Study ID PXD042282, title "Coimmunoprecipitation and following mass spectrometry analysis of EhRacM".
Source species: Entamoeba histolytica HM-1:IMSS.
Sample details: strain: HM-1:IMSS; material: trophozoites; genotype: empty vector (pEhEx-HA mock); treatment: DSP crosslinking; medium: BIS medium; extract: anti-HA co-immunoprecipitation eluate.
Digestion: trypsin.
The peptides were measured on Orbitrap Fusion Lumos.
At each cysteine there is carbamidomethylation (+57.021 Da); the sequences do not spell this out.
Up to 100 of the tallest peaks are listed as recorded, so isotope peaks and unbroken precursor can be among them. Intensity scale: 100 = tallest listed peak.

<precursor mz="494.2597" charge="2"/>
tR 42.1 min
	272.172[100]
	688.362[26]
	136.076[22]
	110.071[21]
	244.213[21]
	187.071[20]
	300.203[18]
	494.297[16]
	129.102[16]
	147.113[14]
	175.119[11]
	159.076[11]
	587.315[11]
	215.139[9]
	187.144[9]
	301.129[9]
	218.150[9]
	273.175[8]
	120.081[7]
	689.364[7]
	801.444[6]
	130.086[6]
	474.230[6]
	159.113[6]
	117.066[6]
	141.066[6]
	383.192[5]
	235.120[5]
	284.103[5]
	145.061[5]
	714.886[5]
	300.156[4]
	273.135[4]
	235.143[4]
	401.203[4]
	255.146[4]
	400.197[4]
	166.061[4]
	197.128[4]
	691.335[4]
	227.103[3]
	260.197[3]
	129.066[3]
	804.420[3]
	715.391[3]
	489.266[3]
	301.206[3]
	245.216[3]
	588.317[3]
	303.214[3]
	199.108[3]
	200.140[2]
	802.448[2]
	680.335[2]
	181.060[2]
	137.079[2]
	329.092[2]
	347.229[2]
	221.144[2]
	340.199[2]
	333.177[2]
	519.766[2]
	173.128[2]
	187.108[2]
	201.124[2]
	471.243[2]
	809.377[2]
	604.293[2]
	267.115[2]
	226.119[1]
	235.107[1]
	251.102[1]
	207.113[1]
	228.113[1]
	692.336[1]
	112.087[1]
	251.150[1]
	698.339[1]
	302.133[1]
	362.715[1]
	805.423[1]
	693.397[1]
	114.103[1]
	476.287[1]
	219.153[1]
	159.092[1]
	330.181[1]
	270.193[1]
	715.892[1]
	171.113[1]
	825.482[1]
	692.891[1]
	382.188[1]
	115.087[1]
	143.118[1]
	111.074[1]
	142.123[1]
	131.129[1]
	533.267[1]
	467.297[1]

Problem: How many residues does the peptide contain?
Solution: 9 residues.

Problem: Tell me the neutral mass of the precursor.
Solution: The neutral mass is 986.505 Da, from (m/z − 1.00728) × 2.

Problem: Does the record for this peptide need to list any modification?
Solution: The answer is no.

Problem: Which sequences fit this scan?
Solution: {"GEITLSDPR": "99%"}

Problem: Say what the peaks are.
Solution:
175.119 y1
272.172 y2
474.230 y4
587.315 y5
688.362 y6
801.444 y7
187.071 b2
300.156 b3
401.203 b4
255.146 y2-17
383.192 b4-18
698.339 b7-18
159.076 a2
173.128 internal LS-28
187.144 internal IT-28
197.128 internal IT-18
201.124 internal LS
215.139 internal IT
112.087 immonium R-17
273.175 y2 13C
588.317 y5 13C
689.364 y6 13C
802.448 y7 13C

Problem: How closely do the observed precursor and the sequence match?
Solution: We calculate m/z 494.2589, so the error is +1.6 ppm.

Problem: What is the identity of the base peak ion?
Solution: The ion observed at m/z 272.172 is y2. It represents the last 2 residues (PR), charge 1+.

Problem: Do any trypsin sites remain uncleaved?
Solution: The peptide contains none.

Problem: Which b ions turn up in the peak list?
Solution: b2, b3 and b4.